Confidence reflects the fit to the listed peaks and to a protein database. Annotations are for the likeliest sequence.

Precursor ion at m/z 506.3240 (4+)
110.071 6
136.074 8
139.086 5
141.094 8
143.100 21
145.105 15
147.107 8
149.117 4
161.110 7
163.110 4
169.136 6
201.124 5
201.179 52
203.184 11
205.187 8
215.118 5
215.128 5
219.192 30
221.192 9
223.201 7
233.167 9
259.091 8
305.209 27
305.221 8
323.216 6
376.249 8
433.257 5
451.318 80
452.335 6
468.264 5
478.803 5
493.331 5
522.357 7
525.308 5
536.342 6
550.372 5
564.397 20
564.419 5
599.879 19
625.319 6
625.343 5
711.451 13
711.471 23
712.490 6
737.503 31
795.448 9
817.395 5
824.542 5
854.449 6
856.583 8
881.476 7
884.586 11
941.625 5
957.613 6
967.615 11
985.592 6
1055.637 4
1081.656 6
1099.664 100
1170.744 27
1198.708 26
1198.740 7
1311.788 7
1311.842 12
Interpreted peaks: 451.318 y1 | 564.397 y2 | 599.879 b5++ | 711.471 y3 | 737.503 b1 | 824.542 y4 | 856.583 a2 | 884.586 b2 | 967.615 b3-H2O | 1081.656 b4-H2O | 1099.664 b4 | 1170.744 a5 | 1198.740 b5 | 1311.842 b6
Assignment: [+304.2054]-K[+304.2054]FTNVIFLK[+304.2054]
Posterior probability: 99%
Monoisotopic mass: 2021.2805 Da | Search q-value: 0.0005 | Order taken from the database: T3-N4

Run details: Species: Arachis hypogaea. Sample details: run type: fraction series; material: shell; extract: high-pH reversed-phase peptide fraction; itraq channels: mixed treatment conditions. The proteins were cleaved with trypsin. Tandem mass spectra were obtained on TripleTOF 5600.